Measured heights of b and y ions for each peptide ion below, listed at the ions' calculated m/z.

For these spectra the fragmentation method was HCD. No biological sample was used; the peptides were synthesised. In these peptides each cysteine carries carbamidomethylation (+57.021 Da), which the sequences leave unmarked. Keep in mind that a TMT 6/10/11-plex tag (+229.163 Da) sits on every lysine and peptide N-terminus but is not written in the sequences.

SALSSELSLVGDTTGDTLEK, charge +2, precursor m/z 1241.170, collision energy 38
317.202	420	b1
376.276	999	y1
388.239	869	b2
501.323	739	b3
505.318	490	y2
588.355	519	b4
618.402	260	y3
675.387	280	b5
719.450	829	y4
804.430	999	b6
834.477	100	y5
891.498	230	y6
917.514	529	b7
992.546	140	y7
1004.546	609	b8
1093.594	380	y8
1117.630	250	b9
1208.621	80	y9
1216.699	260	b10
1265.642	440	y10
1273.720	40	b11
1364.711	170	y11
1388.747	110	b12
1477.795	60	y12
1489.795	10	b13
1564.827	100	y13
1677.911	30	y14
1762.891	20	b16

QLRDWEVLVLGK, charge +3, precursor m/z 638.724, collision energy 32
273.694	40	y3++
314.211	20	b3++
358.229	20	b1
371.724	290	b4++
376.276	100	y1
433.297	819	y2
464.764	30	b5++
529.285	330	b6++
546.381	799	y3
578.819	430	b7++
635.361	999	b8++
645.450	390	y4
684.896	959	b9++
741.438	430	b10++
742.441	90	b4
758.534	170	y5
769.948	70	b11++
778.972	60	y11++
857.602	90	y6
986.645	10	y7
1057.563	60	b6
1156.631	70	b7
1172.724	70	y8
1269.715	100	b8
1368.784	50	b9

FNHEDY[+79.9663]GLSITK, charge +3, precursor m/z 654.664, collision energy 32
314.674	60	b3++
376.276	370	y1
379.195	70	b4++
436.709	300	b5++
477.323	649	y2
491.282	60	b2
558.223	310	b6++
586.734	999	b7++
590.407	260	y3
628.340	80	b3
643.276	160	b8++
677.440	619	y4
686.792	130	b9++
757.383	70	b4
790.524	50	y5
847.545	100	y6
872.410	20	b5
1090.575	20	y7
1172.461	20	b7

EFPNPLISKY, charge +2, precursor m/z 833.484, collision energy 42
359.213	999	b1
506.281	450	b2
539.339	130	y2
603.334	60	b3
626.371	350	y3
717.377	260	b4
739.455	160	y4
814.430	50	b5
852.539	30	y5
927.514	70	b6
949.592	150	y6
1040.598	30	b7
1063.635	20	y7
1127.630	10	b8
1160.688	30	y8

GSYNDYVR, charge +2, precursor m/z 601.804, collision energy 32
175.119	370	y1
274.187	30	y2
287.192	40	b1
374.224	50	b2
437.251	509	y3
537.287	70	b3
552.278	30	y4
651.330	90	b4
666.321	20	y5
766.357	999	b5
829.384	20	y6
916.416	40	y7
929.420	340	b6
1028.489	140	b7

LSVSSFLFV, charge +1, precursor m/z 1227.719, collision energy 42
265.155	30	y2
343.254	869	b1
430.286	999	b2
529.355	340	b3
616.387	410	b4
703.419	240	b5
850.487	40	b6

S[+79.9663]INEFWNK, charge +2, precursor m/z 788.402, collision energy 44
376.276	999	y1
397.169	240	b1
490.319	649	y2
624.296	30	b3
676.398	420	y3
753.338	40	b4
823.466	190	y4
952.509	60	y5
1066.552	70	y6

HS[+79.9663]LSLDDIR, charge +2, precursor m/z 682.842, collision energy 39
175.119	250	y1
288.203	999	y2
367.229	130	b1
403.230	100	y3
718.373	30	y6
831.457	30	y7
1077.482	20	b7

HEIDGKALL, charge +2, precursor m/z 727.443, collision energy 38
367.229	719	b1
496.272	739	b2
569.835	380	b6++
605.353	509	b7++
609.356	250	b3
661.895	350	b8++
673.481	60	y4
724.383	909	b4
730.502	999	y5
781.404	70	b5
845.529	280	y6
958.613	240	y7
1087.656	290	y8
1138.662	30	b6

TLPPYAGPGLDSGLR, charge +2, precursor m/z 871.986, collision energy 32
175.119	100	y1
331.218	609	b1
345.224	20	y3
432.257	529	y4
444.302	999	b2
541.355	50	b3
547.283	20	y5
601.812	50	y12++
650.338	400	y13++
801.471	60	b5
814.442	60	y8
871.463	120	y9
929.529	60	b7
942.500	70	y10
1105.564	40	y11
1202.616	160	y12
1299.669	689	y13
1311.715	70	b11
1412.753	80	y14
1568.852	20	b14

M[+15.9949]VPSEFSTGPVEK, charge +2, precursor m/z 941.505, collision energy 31
376.276	320	y1
377.206	390	b1
476.274	629	b2
505.318	190	y2
660.359	10	b4
701.440	160	y4
703.872	100	y11++
753.406	60	y12++
758.461	280	y5
789.401	100	b5
859.509	150	y6
936.470	80	b6
946.541	210	y7
1023.502	50	b7
1093.609	180	y8
1124.550	50	b8
1181.571	60	b9
1222.652	60	y9
1309.684	60	y10
1377.692	40	b11
1406.736	999	y11
1505.805	150	y12
1506.735	90	b12

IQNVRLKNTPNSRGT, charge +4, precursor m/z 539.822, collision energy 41
120.066	291	y1
177.087	83	y2
316.162	333	y6++
343.254	624	b1
420.220	166	y4
420.766	250	b5++
437.627	83	b7+++
471.313	666	b2
475.642	208	b8+++
509.324	458	b9+++
524.644	83	y12+++
534.263	250	y5
579.689	666	b11+++
585.356	999	b3
602.336	250	y9++
605.345	250	y14+++
608.700	416	b12+++
631.316	916	y6
658.878	375	y10++
684.424	208	b4
732.363	125	y7
843.484	83	y13++
846.406	125	y8
907.513	125	y14++

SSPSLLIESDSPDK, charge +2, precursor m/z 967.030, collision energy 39
317.202	380	b1
376.276	999	y1
404.234	500	b2
491.303	50	y2
501.287	20	b3
588.355	470	y3
675.387	639	y4
701.403	420	b5
790.414	70	y5
814.487	400	b6
877.446	160	y6
927.571	140	b7
1006.489	130	y7
1056.614	100	b8
1119.573	100	y8
1143.646	20	b9
1232.657	50	y9
1258.673	130	b10
1345.705	30	b11
1432.773	10	y11
1529.826	20	y12
1557.785	30	b13